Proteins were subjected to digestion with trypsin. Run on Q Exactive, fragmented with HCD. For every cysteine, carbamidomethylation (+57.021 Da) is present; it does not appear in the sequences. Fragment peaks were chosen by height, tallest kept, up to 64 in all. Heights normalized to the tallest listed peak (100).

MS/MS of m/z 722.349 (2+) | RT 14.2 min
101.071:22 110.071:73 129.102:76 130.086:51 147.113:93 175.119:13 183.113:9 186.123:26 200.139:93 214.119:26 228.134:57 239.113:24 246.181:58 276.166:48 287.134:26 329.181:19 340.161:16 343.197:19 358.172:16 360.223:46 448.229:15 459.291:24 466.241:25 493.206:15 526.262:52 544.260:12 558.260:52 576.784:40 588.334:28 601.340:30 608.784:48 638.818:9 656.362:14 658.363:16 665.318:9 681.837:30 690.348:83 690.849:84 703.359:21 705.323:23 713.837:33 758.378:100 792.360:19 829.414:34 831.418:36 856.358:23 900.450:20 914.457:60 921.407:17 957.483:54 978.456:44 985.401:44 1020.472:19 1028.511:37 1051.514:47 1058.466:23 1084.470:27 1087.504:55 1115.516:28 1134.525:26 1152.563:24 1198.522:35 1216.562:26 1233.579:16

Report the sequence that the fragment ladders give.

Precursor at m/z 722.349 and 2+, hence neutral mass 1442.683 Da.

Series: y; read from: C-terminus; start: water plus a proton (19.018):
y1 147.113: +128.095 = K
y2 246.181: +99.068 = V
y3 360.223: +114.042 = N
y4 459.291: +99.068 = V
y5 588.334: +129.043 = E
y6 703.359: +115.025 = D
y7 831.418: +128.059 = Q
y8 978.456: +147.038 = M(+15.99)
y9 1115.516: +137.060 = H
y10 1216.562: +101.046 = T
Intact peptide (MH+) less the final y ion: 227.13 = a gap (could be A + R, or L/I + N, or Q + V, in either order)

b-ion series, N-terminus onward, starting at 1.007 (a proton):
b2 228.134: +227.127 = a gap (could be A + R, or L/I + N, or Q + V, in either order)
b3 329.181: +101.047 = T
b4 466.241: +137.060 = H
b? 856.358: +390.117 = an open gap
b? 985.401: +129.043 = E
b? 1084.470: +99.069 = V
b? 1198.522: +114.052 = N
From the end of the b ladder to the whole peptide (MH+, less water): 227.16 = a gap (could be A + R, or K + V, in either order)

From these steps alone: <gap 227.127>THM[Oxidation]QDEVNVK.

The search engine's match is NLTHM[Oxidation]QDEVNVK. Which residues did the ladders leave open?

227.127 = NL (calculated 227.127)
Its calculated mass is 1442.682 Da, and the precursor gives 1442.683.

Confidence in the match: firm, 99%
Fragment matches: y1 = 147.113, a2 = 200.139, precursor-CH4SO^2 iso1 = 690.849, precursor-CH4SO^2 = 690.348, y1-H2O = 129.102, imm(H) = 110.071, y8-CH4SO = 914.457, y2 = 246.181, b2 = 228.134, y9-CH4SO^2 = 526.262, y9^2 = 558.260, y1-NH3 = 130.086, y10^2 = 608.784, y9-CH4SO = 1051.514, y3 = 360.223, y8 = 978.456, b8 = 985.401, y10-CH4SO^2 = 576.784, y7 = 831.418, b10 = 1198.522, precursor-NH3^2 = 713.837, y5 = 588.334, y9 = 1115.516, b9 = 1084.470, int(VN) = 214.119, int(VN-CO) = 186.123, y10 = 1216.562, b4 = 466.241, int(TH) = 239.113, y4 = 459.291, y10-CH4SO = 1152.563, b7 = 856.358, imm(Q) = 101.071, y6 = 703.359, y3-NH3 = 343.197, b7-CH4SO = 792.360, b3 = 329.181, b9-CH4SO = 1020.472, b8-CH4SO = 921.407, b11-CH4SO = 1233.579, b4-H2O = 448.229, b8^2 = 493.206